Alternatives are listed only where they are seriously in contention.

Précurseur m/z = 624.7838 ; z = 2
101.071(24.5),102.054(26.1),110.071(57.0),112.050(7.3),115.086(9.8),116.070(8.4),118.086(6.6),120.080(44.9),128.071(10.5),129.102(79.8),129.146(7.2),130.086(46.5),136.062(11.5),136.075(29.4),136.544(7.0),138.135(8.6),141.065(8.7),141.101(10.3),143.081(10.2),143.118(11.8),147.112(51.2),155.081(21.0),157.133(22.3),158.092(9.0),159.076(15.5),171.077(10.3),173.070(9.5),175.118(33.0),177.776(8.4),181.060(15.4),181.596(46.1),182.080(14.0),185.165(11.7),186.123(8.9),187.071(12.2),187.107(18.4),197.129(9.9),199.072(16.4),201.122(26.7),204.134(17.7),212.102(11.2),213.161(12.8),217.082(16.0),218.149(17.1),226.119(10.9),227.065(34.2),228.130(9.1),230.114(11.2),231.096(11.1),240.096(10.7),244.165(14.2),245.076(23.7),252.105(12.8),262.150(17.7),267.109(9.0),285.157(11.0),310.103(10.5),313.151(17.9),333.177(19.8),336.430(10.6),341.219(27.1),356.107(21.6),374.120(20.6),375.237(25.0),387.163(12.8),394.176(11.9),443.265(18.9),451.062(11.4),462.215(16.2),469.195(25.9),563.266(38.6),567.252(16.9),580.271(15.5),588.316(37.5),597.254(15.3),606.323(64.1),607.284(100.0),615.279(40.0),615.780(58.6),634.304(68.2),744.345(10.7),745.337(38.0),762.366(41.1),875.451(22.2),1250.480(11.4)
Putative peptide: EDELQATEDAK
Conf.: very high
PTMs: none
Elemental formula: C50H81N13O24
Monoisotopic mass: 1247.5517 Da
Share of listed intensity explained: 40%
Observed mass: 1247.553 Da
Peptide ends: one end was not made by the enzyme
Order not fixed by the main ion series: E1-D2
Fragment annotation: {"101.07": "Imm-Q", "102.05": "a1", "129.10": "y1-H2O", "130.09": "y1-NH3", "147.11": "y1", "201.12": "y2-NH3", "217.08": "a2", "218.15": "y2", "227.07": "b2-H2O", "245.08": "b2", "333.18": "y3", "356.11": "b3-H2O", "374.12": "b3", "462.22": "y4", "469.20": "b4-H2O", "563.27": "y5", "597.25": "b5-H2O", "615.78": "precursor-H2O++", "634.30": "y6", "744.35": "y7-H2O", "745.34": "y7-NH3", "762.37": "y7", "875.45": "y8"}

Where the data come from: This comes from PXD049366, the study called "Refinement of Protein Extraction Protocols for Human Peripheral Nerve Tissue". Taxonomy: Homo sapiens. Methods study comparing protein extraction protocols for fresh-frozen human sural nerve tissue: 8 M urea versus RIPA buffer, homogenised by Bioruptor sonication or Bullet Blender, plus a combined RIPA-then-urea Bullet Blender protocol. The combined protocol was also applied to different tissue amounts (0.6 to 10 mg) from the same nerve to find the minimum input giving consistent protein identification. Experimental condition: material: sural nerve tissue, fresh frozen; extract: RIPA buffer then 8 M urea, Bullet Blender; dose: 10000 µg tissue. Digest: trypsin. Acquisition details: instrument Orbitrap Eclipse, fragmentation HCD.